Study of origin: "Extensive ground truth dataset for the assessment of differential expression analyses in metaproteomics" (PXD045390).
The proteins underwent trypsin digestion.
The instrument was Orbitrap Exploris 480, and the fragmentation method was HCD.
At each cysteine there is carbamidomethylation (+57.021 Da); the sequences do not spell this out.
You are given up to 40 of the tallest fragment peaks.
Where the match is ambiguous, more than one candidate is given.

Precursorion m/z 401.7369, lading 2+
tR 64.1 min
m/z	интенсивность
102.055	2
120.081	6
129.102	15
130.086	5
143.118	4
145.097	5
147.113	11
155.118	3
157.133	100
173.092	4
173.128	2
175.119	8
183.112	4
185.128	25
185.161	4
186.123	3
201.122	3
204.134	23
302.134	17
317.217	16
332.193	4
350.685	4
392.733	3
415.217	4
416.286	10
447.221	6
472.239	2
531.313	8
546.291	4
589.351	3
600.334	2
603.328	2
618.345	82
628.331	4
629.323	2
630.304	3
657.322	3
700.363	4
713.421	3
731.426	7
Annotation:
y1-H2O 129.10
y1-NH3 130.09
y1 147.11
a2 157.13
int. LS-CO 173.13
int. LS-H2O 183.11
b2 185.13
y2-H2O 186.12
int. LS 201.12
y2 204.13
int. SDV 302.13
y3 317.22
precursor-H2O²⁺ 392.73
int. LSDV 415.22
y4 416.29
y5 531.31
y6-H2O 600.33
y6 618.35
y7-H2O 713.42
y7 731.43
Peptide matches:
1. ALSDVLGK (prob. 0.99)
Mods: none
Molecular formula: C35H63N9O12
Precursor error: -0.5 ppm
Explained intensity: 81%
Cleavages seen: 7 of 7
Residues the ladder does not order: none